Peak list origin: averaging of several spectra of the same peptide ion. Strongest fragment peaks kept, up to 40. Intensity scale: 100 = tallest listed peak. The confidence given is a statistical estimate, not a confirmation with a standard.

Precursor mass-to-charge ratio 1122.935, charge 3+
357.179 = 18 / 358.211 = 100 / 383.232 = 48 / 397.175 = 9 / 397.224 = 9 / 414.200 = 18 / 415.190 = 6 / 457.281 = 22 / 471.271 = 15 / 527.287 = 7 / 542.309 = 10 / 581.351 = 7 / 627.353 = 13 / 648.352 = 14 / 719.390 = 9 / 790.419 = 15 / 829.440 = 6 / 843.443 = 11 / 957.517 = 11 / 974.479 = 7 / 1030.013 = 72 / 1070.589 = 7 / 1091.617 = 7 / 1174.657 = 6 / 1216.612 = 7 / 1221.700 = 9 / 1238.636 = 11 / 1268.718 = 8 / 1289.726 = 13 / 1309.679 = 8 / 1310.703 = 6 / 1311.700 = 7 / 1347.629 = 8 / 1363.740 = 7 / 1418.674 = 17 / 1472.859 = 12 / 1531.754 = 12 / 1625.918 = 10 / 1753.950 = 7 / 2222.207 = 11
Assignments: 358.211: y4, 457.281: y5 +V, 1221.700: y12, 1625.918: y16, 1091.617: y21++, 1289.726: y24++ +PWL, 357.179: b3 +NLE, 414.200: b4 +G, 527.287: b5 +I, 397.175: b4-NH3, 397.224: int(PWL), 415.190: int(EGID), 581.351: int(PWLLA)
Assignment: NLEGIDFPWLLAMLQGSFISHINTLVVPGGK (prob. 90%)
Molecular formula: C157H244N38O42S | Matched intensity: 39% | Bonds covered: 9 of 30

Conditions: Sample source (organism): Escherichia coli. Frag. method: HCD.